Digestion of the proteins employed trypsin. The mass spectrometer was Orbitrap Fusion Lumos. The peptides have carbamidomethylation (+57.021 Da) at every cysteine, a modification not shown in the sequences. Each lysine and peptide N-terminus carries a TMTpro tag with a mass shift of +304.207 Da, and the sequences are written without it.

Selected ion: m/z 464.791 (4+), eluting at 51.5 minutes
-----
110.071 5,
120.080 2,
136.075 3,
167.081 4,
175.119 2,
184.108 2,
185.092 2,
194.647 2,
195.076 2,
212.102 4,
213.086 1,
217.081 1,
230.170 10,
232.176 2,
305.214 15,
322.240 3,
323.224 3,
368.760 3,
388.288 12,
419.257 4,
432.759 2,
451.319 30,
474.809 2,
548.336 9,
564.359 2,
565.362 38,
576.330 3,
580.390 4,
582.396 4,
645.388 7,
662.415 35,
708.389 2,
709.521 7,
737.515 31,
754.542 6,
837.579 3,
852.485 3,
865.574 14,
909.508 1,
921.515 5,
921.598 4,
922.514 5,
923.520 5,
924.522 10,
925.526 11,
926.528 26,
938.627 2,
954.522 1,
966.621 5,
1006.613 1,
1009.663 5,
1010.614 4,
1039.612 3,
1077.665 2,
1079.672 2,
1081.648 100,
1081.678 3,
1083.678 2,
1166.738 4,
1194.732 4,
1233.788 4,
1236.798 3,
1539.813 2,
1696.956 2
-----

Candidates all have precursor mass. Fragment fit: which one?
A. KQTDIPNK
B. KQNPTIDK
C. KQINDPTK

KQTDIPNK, labeled A.

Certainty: 99%
Fragment matches:
184.108	internal PN-CO
212.102	internal PN
217.081	internal TD
305.214	intact tag
451.319	y1
474.809	b3-H2O 2+
548.336	y2-NH3
565.362	y2
645.388	y3-NH3
662.415	y3
709.521	a1
737.515	b1
837.579	a2
865.574	b2
938.627	a3
966.621	b3
1081.648	b4
1166.738	a5
1194.732	b5